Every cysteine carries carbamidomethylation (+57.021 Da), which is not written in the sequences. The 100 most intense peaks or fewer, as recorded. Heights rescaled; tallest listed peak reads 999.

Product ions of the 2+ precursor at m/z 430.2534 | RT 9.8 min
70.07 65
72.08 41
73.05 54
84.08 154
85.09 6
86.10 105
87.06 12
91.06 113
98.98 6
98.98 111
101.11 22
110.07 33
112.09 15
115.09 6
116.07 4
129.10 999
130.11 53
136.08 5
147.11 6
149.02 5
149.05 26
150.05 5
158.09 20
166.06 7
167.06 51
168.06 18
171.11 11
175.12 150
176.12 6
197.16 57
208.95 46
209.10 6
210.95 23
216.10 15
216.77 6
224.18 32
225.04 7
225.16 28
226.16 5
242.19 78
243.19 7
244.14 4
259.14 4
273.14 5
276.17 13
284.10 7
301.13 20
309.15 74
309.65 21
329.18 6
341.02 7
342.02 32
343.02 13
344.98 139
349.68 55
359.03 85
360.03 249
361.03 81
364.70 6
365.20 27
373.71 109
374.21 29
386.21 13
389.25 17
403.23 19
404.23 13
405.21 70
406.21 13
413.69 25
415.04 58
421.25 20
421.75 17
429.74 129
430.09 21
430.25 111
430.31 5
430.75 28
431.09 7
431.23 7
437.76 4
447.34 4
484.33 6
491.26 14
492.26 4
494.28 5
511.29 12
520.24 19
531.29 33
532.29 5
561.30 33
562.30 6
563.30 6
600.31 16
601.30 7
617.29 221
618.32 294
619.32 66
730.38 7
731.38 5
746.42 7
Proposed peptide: LKSQLDR (99%)
Mods: none
Molecular formula: C36H66N12O12
Calculated mass: 858.4923 Da
Matched intensity: 27%
Bonds covered: 5 of 6
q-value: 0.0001
Residues the ladder does not order: L5-D6
Annotation:
  175.12 y1
  403.23 y3
  531.29 y4
  618.32 y5
  746.42 y6
  373.71 y6^2
  242.19 b2
  158.09 y1-NH3
  386.21 y3-NH3
  600.31 y5-H2O
  601.30 y5-NH3
  364.70 y6-H2O^2
  365.20 y6-NH3^2
  224.18 b2-H2O
  225.16 b2-NH3
  421.25 p-H2O^2
  329.18 SQL internal
  84.08 immonium K-NH3
  86.10 immonium L/I
  101.11 immonium K
  112.09 immonium R-NH3
  85.09 immonium K-NH3 13C
  176.12 y1 13C
  243.19 b2 13C
  374.21 y6^2 13C
  421.75 p-H2O^2 13C
  532.29 y4 13C
  619.32 y5 13C
Likely co-fragmented peptide: KLPDTER (2+, m/z 429.74): y3 405.21, y4 520.24, y5 617.29, y6 730.38

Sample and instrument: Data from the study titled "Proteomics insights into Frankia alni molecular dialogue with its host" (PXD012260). The sample originates from Frankia alni ACN14a. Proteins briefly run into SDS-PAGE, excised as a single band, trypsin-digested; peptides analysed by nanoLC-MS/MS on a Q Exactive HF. The sample: strain: ACN14a. The protease used was trypsin.